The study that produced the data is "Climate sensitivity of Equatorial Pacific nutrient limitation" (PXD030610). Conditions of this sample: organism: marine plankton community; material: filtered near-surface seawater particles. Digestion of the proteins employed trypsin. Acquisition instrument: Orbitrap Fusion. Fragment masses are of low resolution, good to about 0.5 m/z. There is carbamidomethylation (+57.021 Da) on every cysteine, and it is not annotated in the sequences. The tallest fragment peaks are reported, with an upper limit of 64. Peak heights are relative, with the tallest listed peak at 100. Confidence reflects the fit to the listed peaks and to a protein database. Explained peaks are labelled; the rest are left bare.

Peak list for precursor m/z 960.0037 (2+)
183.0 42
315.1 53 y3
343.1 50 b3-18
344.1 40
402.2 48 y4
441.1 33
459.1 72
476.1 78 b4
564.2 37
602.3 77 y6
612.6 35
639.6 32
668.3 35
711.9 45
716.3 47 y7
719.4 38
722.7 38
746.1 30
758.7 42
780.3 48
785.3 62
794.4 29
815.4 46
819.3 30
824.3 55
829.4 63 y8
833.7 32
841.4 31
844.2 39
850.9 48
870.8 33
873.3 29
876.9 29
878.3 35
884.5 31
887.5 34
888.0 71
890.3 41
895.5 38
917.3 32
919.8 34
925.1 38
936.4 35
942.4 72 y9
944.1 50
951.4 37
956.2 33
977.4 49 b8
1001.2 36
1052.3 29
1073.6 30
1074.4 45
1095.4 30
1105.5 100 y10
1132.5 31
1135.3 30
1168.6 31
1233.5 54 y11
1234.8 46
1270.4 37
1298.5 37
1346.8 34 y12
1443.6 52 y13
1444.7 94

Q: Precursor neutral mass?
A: Taking the proton mass 1.00728 off the m/z and then multiplying by 2 gives 1917.993 Da.

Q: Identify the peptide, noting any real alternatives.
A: WSSDPIQYILNSLSPAK
Reliability: 99%

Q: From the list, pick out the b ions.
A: b4 and b8.

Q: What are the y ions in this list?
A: y3, y4, y6, y7, y8, y9, y10, y11, y12 and y13.

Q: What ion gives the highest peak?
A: m/z 1105.5: y10, the last 10 residues (YILNSLSPAK), charge 1+.

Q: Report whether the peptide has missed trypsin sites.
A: Count: 0.